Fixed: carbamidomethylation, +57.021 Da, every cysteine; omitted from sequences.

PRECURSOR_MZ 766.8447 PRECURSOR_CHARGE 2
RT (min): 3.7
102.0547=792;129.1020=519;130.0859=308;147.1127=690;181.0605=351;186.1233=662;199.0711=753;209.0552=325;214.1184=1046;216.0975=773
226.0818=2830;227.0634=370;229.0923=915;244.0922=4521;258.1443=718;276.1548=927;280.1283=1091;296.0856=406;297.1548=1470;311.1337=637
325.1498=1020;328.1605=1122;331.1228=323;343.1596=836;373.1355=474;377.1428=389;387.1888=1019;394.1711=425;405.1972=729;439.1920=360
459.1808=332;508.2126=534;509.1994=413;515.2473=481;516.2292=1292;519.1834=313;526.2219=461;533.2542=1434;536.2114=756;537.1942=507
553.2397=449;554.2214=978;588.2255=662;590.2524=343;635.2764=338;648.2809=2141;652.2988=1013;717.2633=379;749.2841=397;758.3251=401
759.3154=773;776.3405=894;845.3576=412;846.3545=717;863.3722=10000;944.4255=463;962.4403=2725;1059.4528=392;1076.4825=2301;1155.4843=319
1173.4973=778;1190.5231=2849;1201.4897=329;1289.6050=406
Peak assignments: y1+ +K 147.1127 | y2+ +E 276.1548 | y3+ +E 405.1972 | y4+ +Q 533.2542 | y5+ +D 648.2809 | y6+ +Q 776.3405 | y7+ +S 863.3722 | y8+ +V 962.4403 | y9+ +N 1076.4825 | y10+ +N 1190.5231 | y11+ +V 1289.6050 | b2+ +EN 244.0922 | b3+ +V 343.1596 | y1-H2O+ 129.1020 | y1-NH3+ 130.0859 | y2-H2O+ 258.1443 | y3-H2O+ 387.1888 | y4-H2O+ 515.2473 | y4-NH3+ 516.2292 | y6-NH3+ 759.3154 | y7-H2O+ 845.3576 | y8-H2O+ 944.4255 | y9-NH3+ 1059.4528 | y10-NH3+ 1173.4973 | b2-H2O+ 226.0818 | b2-NH3+ 227.0634 | b3-H2O+ 325.1498 | b4-H2O+ 439.1920 | b5-H2O+ 553.2397 | b5-NH3+ 554.2214 | b6-H2O+ 652.2988 | a1+ 102.0547 | a2+ 216.0975 | prec-NH3++ 758.3251 | int. NV-CO 186.1233 | int. NV 214.1184 | int. NN 229.0923 | int. NVN 328.1605 | int. SQD 331.1228 | int. DQE 373.1355 | int. SQDQ 459.1808
Best hit: ENVNNVSQDQEEK (prob. 0.99)
PTMs: none
Monoisotopic mass: 1531.6750 Da
Error: -0.1 ppm
Order not shown by the fragments: E1-N2

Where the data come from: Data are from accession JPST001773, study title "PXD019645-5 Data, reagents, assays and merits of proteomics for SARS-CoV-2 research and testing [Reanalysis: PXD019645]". The protease here was trypsin. Data were collected on Orbitrap Fusion Lumos.